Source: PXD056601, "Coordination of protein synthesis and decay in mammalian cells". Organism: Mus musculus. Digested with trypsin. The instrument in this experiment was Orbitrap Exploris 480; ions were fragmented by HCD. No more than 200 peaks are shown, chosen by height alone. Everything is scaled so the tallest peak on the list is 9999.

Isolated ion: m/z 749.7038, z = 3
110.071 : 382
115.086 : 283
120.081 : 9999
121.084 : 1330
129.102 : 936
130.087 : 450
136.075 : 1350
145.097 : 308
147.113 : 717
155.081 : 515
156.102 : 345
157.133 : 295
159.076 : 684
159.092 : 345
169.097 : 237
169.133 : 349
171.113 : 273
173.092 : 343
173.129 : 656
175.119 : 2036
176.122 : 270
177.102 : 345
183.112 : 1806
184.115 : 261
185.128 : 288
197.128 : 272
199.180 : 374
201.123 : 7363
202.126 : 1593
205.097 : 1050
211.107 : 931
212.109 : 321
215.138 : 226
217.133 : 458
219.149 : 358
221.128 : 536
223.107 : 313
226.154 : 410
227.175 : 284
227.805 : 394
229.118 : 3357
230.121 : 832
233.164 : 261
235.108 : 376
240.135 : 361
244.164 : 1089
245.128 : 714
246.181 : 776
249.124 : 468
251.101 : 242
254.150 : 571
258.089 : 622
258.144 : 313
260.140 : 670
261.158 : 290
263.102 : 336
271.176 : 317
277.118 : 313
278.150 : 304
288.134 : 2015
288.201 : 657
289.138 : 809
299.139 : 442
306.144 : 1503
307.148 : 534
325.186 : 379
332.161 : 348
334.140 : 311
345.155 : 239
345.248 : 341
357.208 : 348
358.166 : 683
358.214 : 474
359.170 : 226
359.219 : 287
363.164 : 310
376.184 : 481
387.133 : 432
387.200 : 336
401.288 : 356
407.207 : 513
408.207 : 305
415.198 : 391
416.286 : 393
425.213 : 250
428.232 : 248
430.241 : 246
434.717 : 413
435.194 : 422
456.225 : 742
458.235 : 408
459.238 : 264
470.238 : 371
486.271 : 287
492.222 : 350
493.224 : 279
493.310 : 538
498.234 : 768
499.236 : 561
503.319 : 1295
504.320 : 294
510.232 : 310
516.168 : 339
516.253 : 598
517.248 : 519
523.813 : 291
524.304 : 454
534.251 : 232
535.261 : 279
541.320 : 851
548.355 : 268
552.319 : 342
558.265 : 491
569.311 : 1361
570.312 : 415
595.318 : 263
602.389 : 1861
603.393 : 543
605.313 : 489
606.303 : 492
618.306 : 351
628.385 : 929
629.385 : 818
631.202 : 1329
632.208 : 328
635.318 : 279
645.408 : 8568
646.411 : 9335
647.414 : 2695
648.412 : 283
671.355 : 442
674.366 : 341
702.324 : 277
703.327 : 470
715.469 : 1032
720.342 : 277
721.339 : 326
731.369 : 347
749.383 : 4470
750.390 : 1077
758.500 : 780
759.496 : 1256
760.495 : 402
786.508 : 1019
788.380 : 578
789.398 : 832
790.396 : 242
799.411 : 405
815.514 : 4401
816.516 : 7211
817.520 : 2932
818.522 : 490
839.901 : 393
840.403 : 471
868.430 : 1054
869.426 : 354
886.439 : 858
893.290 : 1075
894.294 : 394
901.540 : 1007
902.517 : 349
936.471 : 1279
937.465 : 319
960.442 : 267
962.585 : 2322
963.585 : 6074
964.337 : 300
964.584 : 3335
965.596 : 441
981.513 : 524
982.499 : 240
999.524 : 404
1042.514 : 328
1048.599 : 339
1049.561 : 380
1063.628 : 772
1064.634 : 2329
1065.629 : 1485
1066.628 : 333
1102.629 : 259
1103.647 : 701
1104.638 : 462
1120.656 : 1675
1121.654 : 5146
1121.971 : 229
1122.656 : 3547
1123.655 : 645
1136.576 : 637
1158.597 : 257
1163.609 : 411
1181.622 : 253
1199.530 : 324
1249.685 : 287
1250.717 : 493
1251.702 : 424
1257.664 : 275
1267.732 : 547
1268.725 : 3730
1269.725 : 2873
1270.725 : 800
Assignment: GPVMALPC(cam)EEDFDALVSAVVK (0.99)
Chemical formula: C99H159N23O32S2 | Precursor error: -3.0 ppm | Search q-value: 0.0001 | Source protein: DNA-binding protein SMUBP-2 (Ighmbp2, P40694) | Taxon: Mus musculus | Residues whose order the peaks leave open: G1-P2, M4-A5, P7-D11
Ions assigned: F immonium (120.081) | F immonium 13C (121.084) | y1-18 (129.102) | y1-17 (130.087) | y1 (147.113) | b2 (155.081) | y3^2 (173.129) | a3 (226.154) | y2 (246.181) | b3 (254.150) | y3 (345.248) | y4 (416.286) | a5 (428.232) | b5 (456.225) | y5 (503.319) | y5 13C (504.320) | a6 (541.320) | b6 (569.311) | b6 13C (570.312) | y6 (602.389) | y6 13C (603.393) | y7 (715.469) | y8 (786.508) | y15^2 (839.901) | y15^2 13C (840.403) | y9 (901.540) | y10 (1048.599)
Probable co-eluting peptide: EVFGTFGIPFLLR, charge 2, m/z 748.42; its peaks: y1 (175.119) | b2 (229.118) | y2 (288.201) | b3 (376.184) | y3 (401.288) | b5 (534.251) | y4 (548.355) | y5 (645.408) | y7 (815.514) | y8 (962.585) | y9 (1063.628) | y10 (1120.656)